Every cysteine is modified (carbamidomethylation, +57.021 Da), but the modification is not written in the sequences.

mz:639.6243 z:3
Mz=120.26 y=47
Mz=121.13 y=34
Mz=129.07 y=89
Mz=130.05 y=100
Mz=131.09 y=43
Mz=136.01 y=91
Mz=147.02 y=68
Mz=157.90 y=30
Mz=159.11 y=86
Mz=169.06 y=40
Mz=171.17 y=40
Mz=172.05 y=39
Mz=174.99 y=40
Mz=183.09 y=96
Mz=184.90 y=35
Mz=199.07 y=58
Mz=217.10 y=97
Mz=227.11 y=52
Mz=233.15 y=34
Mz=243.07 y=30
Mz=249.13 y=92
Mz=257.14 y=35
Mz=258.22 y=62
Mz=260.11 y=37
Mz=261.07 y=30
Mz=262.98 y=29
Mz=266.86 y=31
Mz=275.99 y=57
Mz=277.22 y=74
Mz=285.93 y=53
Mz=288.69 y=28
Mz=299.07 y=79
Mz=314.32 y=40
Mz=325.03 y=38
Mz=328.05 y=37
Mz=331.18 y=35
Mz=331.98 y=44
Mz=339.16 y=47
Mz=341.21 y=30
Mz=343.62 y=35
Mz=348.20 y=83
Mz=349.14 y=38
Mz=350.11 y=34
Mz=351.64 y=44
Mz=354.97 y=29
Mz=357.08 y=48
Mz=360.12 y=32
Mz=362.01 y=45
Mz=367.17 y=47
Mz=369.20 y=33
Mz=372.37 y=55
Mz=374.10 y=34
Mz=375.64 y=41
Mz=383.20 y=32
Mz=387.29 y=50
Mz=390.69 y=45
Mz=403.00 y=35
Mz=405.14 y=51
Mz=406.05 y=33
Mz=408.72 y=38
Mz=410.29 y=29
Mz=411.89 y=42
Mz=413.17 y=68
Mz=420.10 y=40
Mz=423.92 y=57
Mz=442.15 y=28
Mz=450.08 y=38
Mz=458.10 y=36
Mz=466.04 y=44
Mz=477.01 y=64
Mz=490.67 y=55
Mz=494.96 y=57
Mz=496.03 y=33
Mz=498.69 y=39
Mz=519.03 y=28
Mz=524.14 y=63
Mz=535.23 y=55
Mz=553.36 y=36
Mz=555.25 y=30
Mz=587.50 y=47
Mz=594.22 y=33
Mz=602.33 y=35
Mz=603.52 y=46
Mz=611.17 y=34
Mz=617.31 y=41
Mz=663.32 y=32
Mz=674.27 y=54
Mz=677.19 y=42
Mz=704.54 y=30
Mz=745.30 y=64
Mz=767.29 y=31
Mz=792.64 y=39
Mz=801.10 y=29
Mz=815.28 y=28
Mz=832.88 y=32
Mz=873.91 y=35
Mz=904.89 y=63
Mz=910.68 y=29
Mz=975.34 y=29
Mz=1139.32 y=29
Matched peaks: y1 = 147.02; a2 = 174.99; b3 = 260.11; y2 = 275.99; y6 = 674.27; y7 = 745.30
Potential peptides:
#1 DSGMEDFGFSVADGLLEK | 90%
Elemental formula: C83H125N19O31S; Precursor mass error: +0.1 ppm; Share of listed intensity explained: 7%; Bond coverage: 5 of 17; From protein: Glutamate receptor-interacting protein 1 (Grip1, P97879); Position in protein: 994-1011; Organism: Rattus norvegicus; Neutral mass: 1915.851 Da; Order not shown by the fragments: D1-G3, M4-V11, D13-L16

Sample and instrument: The sample was sourced from Rattus norvegicus. Conditions of this sample: material: cortical neuron lysate; time: 7 days in vitro; extract: GST-14-3-3 epsilon pull-down. Peptides were produced with trypsin as the protease. Spectra were acquired on Orbitrap Fusion. Fragment masses are of low resolution, good to about 0.5 m/z.